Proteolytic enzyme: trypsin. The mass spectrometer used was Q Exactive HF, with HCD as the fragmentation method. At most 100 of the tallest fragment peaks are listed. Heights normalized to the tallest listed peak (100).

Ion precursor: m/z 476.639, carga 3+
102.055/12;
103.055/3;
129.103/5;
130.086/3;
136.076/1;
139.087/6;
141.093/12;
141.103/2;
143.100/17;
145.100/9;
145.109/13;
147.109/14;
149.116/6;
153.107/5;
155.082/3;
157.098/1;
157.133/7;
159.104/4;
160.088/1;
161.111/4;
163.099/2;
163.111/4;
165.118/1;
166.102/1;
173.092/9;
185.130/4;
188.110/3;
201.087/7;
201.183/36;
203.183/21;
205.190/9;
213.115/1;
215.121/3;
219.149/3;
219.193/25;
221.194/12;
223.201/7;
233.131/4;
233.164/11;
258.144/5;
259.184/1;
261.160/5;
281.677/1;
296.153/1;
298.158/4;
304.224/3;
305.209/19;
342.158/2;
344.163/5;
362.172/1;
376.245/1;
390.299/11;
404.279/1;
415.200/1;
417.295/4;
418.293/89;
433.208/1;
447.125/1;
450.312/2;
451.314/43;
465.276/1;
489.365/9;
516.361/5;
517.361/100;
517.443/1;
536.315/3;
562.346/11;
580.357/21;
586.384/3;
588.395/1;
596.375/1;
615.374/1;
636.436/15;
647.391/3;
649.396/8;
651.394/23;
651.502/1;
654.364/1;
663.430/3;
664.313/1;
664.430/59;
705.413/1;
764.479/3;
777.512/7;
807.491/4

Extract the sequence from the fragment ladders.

The neutral mass calculated from the precursor m/z 476.639 and charge 3+ is 1426.895 Da.

From the C-terminus, the y series, with water plus one proton (19.018) as its origin:
y1 451.314: +432.296 = K(+304.21)
y2 580.357: +129.043 = possibly E
y3 651.394: +71.037 = A
y4 764.479: +113.085 = L/I
From the final y ion to the full peptide (MH+): 663.42 = residues not identified by this step

Reading the b ions from the N-terminus, with a proton (1.007) as the start:
b1 418.293: +417.286 = L/I with the terminal +304.21
b2 517.361: +99.068 = V
b3 664.430: +147.069 = F
b4 777.512: +113.082 = L/I
Whole peptide (MH+, less water) minus the last b ion: 632.38 = residues not identified by this step

Result: [iTRAQ8plex]-LVFLA[129.043 Da]K[iTRAQ8plex], incomplete where a mass is shown. Mass does not tell L from I, so L stands for either.

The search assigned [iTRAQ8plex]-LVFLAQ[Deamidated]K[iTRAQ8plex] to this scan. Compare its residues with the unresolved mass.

- Q[Deamidated]: calculated 129.043, observed 129.043
The whole peptide comes to 1426.901 Da, against 1426.895 measured.

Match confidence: 0.99
Matched peaks: y1+ at 451.314 | y2+ at 580.357 | y3+ at 651.394 | y4+ at 764.479 | b1+ at 418.293 | b2+ at 517.361 | b3+ at 664.430 | b4+ at 777.512 | y2-H2O+ at 562.346 | a1+ at 390.299 | a2+ at 489.365 | a3+ at 636.436 | AQ[Deamidated]-CO internal at 173.092 | AQ[Deamidated] internal at 201.087 | FL-CO internal at 233.164 | FL internal at 261.160 | cleaved tag at 305.209